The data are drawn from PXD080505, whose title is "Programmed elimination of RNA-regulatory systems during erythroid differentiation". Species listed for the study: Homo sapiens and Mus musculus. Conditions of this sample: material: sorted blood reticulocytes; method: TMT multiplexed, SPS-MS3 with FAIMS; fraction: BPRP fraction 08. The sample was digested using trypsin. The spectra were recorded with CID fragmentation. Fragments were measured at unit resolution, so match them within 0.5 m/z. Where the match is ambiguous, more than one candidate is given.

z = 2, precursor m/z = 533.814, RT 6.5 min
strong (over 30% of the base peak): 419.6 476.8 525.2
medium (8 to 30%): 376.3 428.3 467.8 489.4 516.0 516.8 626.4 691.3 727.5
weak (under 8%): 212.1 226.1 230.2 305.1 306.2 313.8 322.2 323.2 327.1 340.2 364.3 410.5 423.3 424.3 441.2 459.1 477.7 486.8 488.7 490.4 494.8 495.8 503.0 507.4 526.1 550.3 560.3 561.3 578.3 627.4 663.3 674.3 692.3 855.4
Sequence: NPQTHLK[TMT6plex]
Probability: 0.99
PTMs: a TMT 6/10/11-plex tag on K7 | Chemical formula: C44[13C]4H80N13[15N]O13 | Calculated monoisotopic mass: 1065.6134 Da | Share of listed intensity explained: 82% | Bonds covered: 6 of 6 | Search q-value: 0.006 | Measured neutral mass: 1065.613 Da | Stretches of unproven order: none
Matched peaks: 376.3: y1 +K[TMT6plex] | 489.4: y2 +L | 626.4: y3 +H | 727.5: y4 +T | 364.3: y4²⁺ | 428.3: y5²⁺ +Q | 476.8: y6²⁺ +P | 340.2: b3 +NPQ | 441.2: b4 +T | 578.3: b5 +H | 691.3: b6 +L | 419.6: y5-H2O²⁺ | 467.8: y6-H2O²⁺ | 322.2: b3-H2O | 423.3: b4-H2O | 424.3: b4-NH3 | 560.3: b5-H2O | 663.3: a6 | 525.2: prec-H2O²⁺ | 490.4: y2+i | 627.4: y3+i | 692.3: b6+i